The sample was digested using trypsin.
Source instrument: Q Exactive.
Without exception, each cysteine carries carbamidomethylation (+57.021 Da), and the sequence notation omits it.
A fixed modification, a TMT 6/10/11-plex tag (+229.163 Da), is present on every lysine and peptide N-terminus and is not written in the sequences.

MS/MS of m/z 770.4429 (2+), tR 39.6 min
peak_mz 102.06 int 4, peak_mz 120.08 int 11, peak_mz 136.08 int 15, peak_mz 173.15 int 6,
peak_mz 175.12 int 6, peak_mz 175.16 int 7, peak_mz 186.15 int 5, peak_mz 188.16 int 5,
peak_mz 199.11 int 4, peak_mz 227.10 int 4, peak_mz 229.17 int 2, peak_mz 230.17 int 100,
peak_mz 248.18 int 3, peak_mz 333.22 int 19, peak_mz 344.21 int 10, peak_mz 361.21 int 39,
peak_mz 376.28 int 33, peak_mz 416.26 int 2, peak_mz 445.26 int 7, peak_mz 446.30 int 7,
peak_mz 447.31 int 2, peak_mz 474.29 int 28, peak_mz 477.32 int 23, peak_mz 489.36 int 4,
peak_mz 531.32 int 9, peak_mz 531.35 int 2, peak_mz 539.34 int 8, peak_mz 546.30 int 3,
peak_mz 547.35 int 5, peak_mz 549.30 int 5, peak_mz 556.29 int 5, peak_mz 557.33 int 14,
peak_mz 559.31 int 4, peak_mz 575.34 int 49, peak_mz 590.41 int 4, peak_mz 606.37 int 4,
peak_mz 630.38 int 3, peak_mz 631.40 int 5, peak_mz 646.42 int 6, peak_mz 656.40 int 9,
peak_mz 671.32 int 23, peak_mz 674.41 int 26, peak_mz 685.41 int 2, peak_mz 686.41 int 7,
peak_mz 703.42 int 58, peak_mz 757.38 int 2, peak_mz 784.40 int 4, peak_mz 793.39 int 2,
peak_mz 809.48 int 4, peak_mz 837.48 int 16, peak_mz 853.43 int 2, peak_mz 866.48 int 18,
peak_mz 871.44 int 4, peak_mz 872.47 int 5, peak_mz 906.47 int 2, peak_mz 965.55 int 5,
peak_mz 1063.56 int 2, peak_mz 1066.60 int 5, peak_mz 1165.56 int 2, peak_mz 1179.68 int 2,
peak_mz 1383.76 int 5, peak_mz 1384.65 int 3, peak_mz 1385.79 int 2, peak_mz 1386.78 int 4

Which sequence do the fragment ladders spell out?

The precursor sits at m/z 770.4429 with charge 2+, so the neutral mass is 1538.871 Da.

The y ladder begins at 19.018 (water plus a proton) and is read from the C-terminus:
y1 376.28: +357.26 = K(+229.16)
y2 477.32: +101.04 = T
y3 606.37: +129.05 = maybe E
y4 703.42: +97.05 = P
y5 866.48: +163.06 = Y
y6 965.55: +99.07 = V
y7 1066.60: +101.05 = T
y8 1179.68: +113.08 = L/I
From the end of the y ladder to the whole peptide (MH+): 360.20 = M with the terminal +229.16

b series, N-terminal residue first, counted from a proton (1.007):
b1 361.21: +360.20 = M with the terminal +229.16
b2 474.29: +113.08 = L/I
b3 575.34: +101.05 = T
b4 674.41: +99.07 = V
b5 837.48: +163.07 = Y
b7 1063.56: +226.08 = perhaps E + P (order unknown)
Last b ion to whole peptide (MH+, less water): 458.31 = perhaps K(+229.16) + T (order unknown)

Partial sequence: MLTVYP(129.05 Da)TK. Any L could be I.

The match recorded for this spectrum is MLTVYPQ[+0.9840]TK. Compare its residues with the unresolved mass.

129.05: Q[+0.9840], 129.043 by calculation
Peptide mass: 1538.878 Da (calculated).

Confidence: 0.99
Fragment annotation: {"136.08": "imm(Y)", "199.11": "internal PQ[+0.9840]-CO", "227.10": "internal PQ[+0.9840]", "230.17": "cleaved tag", "333.22": "a1", "361.21": "b1", "376.28": "y1", "446.30": "a2", "474.29": "b2", "477.32": "y2", "547.35": "a3", "557.33": "b3-H2O", "575.34": "b3", "606.37": "y3", "646.42": "a4", "656.40": "b4-H2O", "674.41": "b4", "685.41": "y4-H2O", "703.42": "y4", "809.48": "a5", "837.48": "b5", "866.48": "y5", "965.55": "y6", "1063.56": "b7", "1066.60": "y7", "1179.68": "y8"}